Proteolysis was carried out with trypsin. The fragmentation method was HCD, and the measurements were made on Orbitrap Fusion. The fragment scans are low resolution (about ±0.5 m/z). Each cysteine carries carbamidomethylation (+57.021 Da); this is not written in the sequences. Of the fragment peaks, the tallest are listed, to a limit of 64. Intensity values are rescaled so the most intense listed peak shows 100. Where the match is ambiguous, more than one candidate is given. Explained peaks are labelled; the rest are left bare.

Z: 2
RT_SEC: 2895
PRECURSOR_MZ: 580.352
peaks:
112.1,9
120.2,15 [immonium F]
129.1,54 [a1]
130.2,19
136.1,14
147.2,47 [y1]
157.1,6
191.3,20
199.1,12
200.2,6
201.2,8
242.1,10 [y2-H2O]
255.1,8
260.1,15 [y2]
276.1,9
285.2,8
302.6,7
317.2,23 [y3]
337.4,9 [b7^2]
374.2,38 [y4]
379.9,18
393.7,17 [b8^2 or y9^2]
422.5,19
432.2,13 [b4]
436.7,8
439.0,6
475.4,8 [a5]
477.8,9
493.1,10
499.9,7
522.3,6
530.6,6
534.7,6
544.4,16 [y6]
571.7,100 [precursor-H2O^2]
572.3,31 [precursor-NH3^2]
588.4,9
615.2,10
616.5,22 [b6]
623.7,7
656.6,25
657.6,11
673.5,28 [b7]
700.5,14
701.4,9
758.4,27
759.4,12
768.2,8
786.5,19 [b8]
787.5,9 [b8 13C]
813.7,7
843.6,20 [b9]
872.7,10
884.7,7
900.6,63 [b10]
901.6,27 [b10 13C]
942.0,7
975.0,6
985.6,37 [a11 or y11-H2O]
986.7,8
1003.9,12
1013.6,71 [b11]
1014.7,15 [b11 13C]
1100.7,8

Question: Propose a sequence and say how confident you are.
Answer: RAFGALGIGGLK (almost certain)